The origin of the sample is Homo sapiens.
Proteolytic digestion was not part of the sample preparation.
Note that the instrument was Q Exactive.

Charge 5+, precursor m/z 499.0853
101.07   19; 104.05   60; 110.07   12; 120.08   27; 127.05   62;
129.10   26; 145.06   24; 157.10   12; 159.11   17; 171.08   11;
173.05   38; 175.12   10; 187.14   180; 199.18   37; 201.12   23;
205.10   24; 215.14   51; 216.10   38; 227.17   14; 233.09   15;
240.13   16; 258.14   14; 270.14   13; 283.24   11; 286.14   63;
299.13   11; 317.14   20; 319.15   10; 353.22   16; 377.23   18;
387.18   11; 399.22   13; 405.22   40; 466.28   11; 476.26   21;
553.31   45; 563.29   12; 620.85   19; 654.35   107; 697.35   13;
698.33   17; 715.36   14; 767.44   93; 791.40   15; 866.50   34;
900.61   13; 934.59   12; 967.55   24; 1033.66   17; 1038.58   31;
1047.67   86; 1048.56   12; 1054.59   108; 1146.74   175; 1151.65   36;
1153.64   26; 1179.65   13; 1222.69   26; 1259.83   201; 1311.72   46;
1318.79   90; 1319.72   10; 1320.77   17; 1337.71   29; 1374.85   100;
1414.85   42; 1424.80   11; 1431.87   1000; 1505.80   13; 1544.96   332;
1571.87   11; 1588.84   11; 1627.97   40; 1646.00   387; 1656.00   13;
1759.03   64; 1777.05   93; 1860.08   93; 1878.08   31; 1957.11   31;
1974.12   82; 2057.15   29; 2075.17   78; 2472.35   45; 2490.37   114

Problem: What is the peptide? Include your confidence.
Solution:
  GDIITNTMTLGDIVFKRISKRI (confidence 99%)

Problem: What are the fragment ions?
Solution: 104.05 -> imm M | 120.08 -> imm F | 145.06 -> a2+ | 173.05 -> b2+ | 187.14 -> internal IT-CO | 199.18 -> internal II-CO | 201.12 -> internal IS | 205.10 -> internal TM-CO | 215.14 -> internal IT | 216.10 -> internal TN | 227.17 -> internal II | 233.09 -> internal TM | 258.14 -> a3+ | 286.14 -> b3+ | 299.13 -> internal TNT-H2O | 317.14 -> internal TNT | 387.18 -> internal TLGD | 399.22 -> b4+ | 697.35 -> b7-H2O+ | 698.33 -> b7-NH3+ | 715.36 -> b7+ | 900.61 -> y7+ | 1047.67 -> y8+ | 1146.74 -> y9+ | 1259.83 -> y10+ | 1374.85 -> y11+ | 1414.85 -> y12-NH3+ | 1431.87 -> y12+ | 1544.96 -> y13+ | 1646.00 -> y14+ | 1759.03 -> y15-H2O+ | 1777.05 -> y15+ | 1860.08 -> y16-H2O+ | 1878.08 -> y16+ | 1974.12 -> y17-H2O+ | 2075.17 -> y18-H2O+

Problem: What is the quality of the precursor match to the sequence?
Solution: Calculated m/z 499.0871 implies an error of -3.6 ppm.

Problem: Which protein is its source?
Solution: Fatty acid-binding protein, liver (FABP1, P07148), residues 106 to 127.

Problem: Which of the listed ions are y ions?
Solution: y7, y8, y9, y10, y11, y12, y13, y14, y15 and y16.